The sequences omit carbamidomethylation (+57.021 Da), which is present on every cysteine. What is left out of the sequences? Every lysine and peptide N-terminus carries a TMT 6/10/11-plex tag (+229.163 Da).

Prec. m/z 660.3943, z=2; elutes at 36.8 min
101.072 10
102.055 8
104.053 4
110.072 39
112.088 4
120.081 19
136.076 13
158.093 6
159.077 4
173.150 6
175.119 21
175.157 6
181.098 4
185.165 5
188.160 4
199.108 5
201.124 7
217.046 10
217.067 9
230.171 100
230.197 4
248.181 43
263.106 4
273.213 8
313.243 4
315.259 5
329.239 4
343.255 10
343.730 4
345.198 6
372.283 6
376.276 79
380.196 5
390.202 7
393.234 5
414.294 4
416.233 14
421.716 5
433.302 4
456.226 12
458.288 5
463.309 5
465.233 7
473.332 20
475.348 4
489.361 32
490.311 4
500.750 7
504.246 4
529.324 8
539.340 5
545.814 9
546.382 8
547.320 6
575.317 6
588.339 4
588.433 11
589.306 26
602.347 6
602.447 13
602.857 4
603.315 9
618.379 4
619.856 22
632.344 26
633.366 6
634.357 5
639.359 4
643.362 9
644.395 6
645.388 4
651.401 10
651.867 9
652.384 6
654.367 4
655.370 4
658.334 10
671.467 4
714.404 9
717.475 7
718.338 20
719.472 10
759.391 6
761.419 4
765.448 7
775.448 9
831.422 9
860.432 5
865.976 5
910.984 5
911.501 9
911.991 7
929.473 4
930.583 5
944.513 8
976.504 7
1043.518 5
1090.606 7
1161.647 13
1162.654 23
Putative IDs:
1. CNVDLLK	near certain, 98%
Mods: only the fixed ones
Molecular formula: C52[13C]8H104N12[15N]2O16S
Calculated monoisotopic mass: 1318.7685 Da
Precursor error: +4.2 ppm
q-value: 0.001
Observed mass: 1318.774 Da
Matched peaks: 376.276 [y1], 489.361 [y2], 602.447 [y3], 717.475 [y4], 930.583 [y6], 390.202 [b1], 504.246 [b2], 603.315 [b3], 718.338 [b4], 831.422 [b5], 944.513 [b6], 575.317 [a3], 230.171 [intact tag]

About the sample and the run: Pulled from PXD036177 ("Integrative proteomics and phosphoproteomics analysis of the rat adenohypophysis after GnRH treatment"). The material is from Rattus norvegicus. Recorded for this sample: material: adenohypophysis; multiplexed conditions: negative control and GnRH (gonadorelin) treated. Digestion: trypsin. Instrument and fragmentation method: Q Exactive HF, HCD.